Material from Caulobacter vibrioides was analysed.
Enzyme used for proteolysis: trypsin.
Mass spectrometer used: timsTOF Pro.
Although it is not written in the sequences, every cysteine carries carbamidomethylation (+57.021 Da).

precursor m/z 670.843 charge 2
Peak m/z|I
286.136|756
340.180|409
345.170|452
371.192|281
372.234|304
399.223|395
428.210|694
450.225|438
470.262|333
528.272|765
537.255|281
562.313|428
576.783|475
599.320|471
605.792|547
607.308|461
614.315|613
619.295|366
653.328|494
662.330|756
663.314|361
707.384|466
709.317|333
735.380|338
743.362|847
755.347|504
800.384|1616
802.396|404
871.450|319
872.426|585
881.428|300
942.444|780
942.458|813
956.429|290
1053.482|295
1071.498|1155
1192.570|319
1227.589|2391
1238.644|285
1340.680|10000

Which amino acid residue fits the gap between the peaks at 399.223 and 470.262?
It works out to 71.039, which fits alanine (A) (residue mass 71.037).

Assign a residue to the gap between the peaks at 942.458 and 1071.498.
A gap of 129.040 fits glutamate (E), residue mass 129.043.

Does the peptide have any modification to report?
No.

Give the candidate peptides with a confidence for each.
IGVEAAGHGVSTDK (high, 99%)

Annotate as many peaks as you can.
286.14 (int(GVE)), 345.17 (y3-H2O), 371.19 (int(VEAA)), 399.22 (b4), 470.26 (b5), 576.78 (y12-H2O^2+), 605.79 (y13-NH3^2+), 662.33 (prec-NH3^2+), 707.38 (a8), 735.38 (b8), 743.36 (y7), 800.38 (y8), 942.46 (y10), 1053.48 (y11-H2O), 1071.50 (y11), 1227.59 (y13), 1340.68 (prec)

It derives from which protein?
Tryptophan synthase beta chain (trpB, P12290), residues 265 to 278.

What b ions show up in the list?
b4, b5 and b8.

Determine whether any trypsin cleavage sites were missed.
No.

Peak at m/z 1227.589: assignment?
At m/z 1227.589 the ion is y13, which denotes the last 13 residues (GVEAAGHGVSTDK), charge 1+.